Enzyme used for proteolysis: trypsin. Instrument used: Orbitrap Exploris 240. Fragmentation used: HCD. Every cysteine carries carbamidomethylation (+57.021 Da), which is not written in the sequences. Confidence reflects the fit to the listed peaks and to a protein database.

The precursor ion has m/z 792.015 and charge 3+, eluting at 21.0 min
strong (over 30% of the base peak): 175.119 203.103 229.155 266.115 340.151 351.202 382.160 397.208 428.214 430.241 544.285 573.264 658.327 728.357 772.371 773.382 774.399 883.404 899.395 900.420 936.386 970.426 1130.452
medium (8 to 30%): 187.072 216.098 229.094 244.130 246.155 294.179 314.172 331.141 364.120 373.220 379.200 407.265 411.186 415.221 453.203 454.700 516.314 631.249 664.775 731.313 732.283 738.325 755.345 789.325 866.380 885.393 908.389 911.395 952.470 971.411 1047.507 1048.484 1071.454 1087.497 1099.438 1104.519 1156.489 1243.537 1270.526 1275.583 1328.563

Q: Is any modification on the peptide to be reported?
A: Negative.

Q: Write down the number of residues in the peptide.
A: 21 residues.

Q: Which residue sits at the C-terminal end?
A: Arginine, written R.

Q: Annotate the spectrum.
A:
175.119  y1
216.098  b2
229.094  int. GNG
373.220  y3
430.241  y4
544.285  y5
631.249  b5
658.327  y6
755.345  y7-NH3
772.371  y7
789.325  b7
883.404  y8-NH3
908.389  a8
936.386  b8
1047.507  y9
1071.454  y19-NH3^2
1087.497  y10-NH3
1104.519  y10
1270.526  b11
1275.583  y12

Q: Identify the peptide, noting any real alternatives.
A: SQYHDTGFYGNGFQNNNGPTR
Conf.: 99%
Other contenders: none in contention

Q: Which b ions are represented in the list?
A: b2, b5, b7, b8 and b11.

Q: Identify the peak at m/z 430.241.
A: The signal at m/z 430.241 is annotated y4: the last 4 residues (GPTR), charge 1+.

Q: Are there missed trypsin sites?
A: The peptide contains none.

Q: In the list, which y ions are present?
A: y1, y3, y4, y5, y6, y7, y9, y10 and y12.